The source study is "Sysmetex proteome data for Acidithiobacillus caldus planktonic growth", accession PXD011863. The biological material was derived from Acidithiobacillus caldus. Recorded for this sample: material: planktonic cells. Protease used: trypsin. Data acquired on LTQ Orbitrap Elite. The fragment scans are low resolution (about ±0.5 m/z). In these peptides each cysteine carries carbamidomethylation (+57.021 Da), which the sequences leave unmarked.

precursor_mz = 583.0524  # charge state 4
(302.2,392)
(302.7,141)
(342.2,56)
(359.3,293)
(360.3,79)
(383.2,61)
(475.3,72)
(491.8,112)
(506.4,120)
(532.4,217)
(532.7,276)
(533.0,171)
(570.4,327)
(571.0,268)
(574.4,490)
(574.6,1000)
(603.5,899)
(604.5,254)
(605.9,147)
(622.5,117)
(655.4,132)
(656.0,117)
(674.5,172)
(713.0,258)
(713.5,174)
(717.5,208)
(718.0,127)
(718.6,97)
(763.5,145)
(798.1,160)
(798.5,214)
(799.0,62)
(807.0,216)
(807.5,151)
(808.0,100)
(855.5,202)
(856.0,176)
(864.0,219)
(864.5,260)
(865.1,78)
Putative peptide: SHINFQRVPMVDTSNPFIAR [99%]
PTMs: none
Theoretical neutral mass: 2328.1797 Da
Error: +0.3 ppm
Cleavages seen: 9 of 19
Precursor neutral mass: 2328.180 Da
Order taken from the database: S1-V8, P9-M10, I18-R20
Peak identities:
ion	m/z
y5^2	302.2
y3-NH3	342.2
y3	359.3
y3 M+1	360.3
b8^2	491.8
y4	506.4
y5	603.5
y5 M+1	604.5
b10^2	605.9
b11^2	655.4
y12^2	674.5
b12^2	713.0
y6	717.5
b13^2	763.5
b14-H2O^2	798.1
b14^2	807.0
b15^2	864.0